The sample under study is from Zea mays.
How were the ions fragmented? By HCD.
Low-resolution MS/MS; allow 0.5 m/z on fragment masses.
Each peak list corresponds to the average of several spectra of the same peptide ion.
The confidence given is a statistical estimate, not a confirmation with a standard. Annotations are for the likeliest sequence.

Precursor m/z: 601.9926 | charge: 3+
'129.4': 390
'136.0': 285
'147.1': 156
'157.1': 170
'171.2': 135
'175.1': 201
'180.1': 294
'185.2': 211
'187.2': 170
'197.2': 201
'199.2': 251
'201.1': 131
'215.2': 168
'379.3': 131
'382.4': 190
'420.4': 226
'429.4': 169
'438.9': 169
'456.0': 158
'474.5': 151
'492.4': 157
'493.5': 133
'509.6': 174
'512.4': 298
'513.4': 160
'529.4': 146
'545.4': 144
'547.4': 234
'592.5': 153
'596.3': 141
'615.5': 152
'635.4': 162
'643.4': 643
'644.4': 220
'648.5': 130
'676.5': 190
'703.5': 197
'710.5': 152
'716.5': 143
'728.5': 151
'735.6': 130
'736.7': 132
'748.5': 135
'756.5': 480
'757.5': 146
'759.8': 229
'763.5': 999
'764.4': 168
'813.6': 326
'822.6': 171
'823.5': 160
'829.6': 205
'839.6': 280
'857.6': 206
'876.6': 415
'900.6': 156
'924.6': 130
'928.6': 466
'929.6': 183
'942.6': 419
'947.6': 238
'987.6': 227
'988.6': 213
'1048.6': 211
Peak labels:
* 147.1 = y1
* 547.4 = y4
* 676.5 = y5
* 763.5 = y6
* 876.6 = y7
* 438.9 = y7++
* 947.6 = y8
* 474.5 = y8++
* 1048.6 = y9
* 703.5 = y12++
* 512.4 = b4
* 643.4 = b5
* 756.5 = b6
* 857.6 = b7
* 429.4 = b7++
* 928.6 = b8
* 829.6 = b14++
* 529.4 = y4-H2O
* 839.6 = b7-H2O
* 420.4 = b7-H2O++
* 456.0 = b8-H2O++
* 728.5 = a6
* 596.3 = parent-H2O+++
* 644.4 = b5 isotope
* 757.5 = b6 isotope
* 764.4 = y6 isotope
* 929.6 = b8 isotope
Peptide candidates:
1. RLELMLTAISEERDK [secure, 99%]
Modifications: none | Formula: C76H134N22O26S | Intensity explained: 51% | Residues whose order the peaks leave open: R1-E3, E12-D14